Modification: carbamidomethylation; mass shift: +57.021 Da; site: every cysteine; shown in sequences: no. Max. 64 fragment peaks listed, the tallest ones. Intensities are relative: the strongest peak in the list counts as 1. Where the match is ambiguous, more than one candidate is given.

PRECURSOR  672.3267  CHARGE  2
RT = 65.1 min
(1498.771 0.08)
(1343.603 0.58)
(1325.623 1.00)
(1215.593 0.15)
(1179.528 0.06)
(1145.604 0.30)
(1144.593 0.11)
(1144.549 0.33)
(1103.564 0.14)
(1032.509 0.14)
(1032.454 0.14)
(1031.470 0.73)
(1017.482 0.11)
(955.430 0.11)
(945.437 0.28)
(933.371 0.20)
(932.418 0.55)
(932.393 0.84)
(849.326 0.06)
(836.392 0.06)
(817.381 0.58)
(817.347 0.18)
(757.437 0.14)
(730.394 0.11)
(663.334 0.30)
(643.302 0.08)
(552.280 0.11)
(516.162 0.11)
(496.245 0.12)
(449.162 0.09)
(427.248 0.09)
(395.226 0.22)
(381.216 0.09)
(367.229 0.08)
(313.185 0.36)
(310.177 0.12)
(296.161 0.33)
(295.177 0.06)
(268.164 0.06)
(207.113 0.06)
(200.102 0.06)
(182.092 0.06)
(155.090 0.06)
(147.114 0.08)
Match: QAIVDSSFDAYK
Conf.: near certain
Calculated monoisotopic mass: 1342.6405 Da
Mass error: -1.2 ppm
Cleavages seen: 10 of 11
Precursor neutral mass: 1342.639 Da
Stretches of unproven order: none
Fragment matches:
* 147.114 = y1
* 182.092 = b2-H2O
* 200.102 = b2
* 295.177 = b3-H2O
* 296.161 = b3-NH3
* 310.177 = y2
* 313.185 = b3
* 381.216 = y3
* 395.226 = b4-NH3
* 496.245 = y4
* 643.302 = y5
* 663.334 = prec-H2O++
* 817.381 = y7
* 932.393 = y8
* 945.437 = b9-H2O
* 1031.470 = y9
* 1144.549 = y10
* 1179.528 = b11-H2O
* 1215.593 = y11

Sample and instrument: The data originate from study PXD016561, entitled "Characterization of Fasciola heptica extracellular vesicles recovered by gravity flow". Sample organism: Fasciola hepatica. Conditions of this sample: material: extracellular vesicles from excretory-secretory products; time: adult stage, 5 h culture; extract: gravity flow dialysis isolation. Digestion: trypsin.